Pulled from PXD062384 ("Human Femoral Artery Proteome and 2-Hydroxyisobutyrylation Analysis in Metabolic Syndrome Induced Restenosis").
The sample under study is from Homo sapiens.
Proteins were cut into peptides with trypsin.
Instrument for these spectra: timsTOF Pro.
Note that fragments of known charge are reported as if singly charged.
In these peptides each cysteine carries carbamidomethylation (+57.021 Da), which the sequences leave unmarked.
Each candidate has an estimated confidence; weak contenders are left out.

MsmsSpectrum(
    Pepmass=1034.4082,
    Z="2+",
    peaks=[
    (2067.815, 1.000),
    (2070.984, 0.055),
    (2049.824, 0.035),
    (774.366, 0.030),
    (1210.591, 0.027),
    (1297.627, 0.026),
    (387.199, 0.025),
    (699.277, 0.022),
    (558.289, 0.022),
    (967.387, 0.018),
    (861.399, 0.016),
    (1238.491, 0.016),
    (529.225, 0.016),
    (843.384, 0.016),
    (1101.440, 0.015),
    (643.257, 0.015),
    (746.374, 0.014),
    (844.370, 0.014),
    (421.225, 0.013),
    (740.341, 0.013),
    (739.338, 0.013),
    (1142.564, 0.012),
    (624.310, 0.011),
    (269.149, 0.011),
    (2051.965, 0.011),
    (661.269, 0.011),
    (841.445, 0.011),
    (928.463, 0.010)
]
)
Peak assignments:
mz,ion
269.149,b2
624.310,y5
699.277,b6
739.338,y6
967.387,b8
1101.440,y9
1238.491,y10
2067.815,precursor
Top hit: [+26.0157]-IEGDEEMHCSDDGFWSK
Posterior probability: 0.40
Precursor neutral mass: 2066.802 Da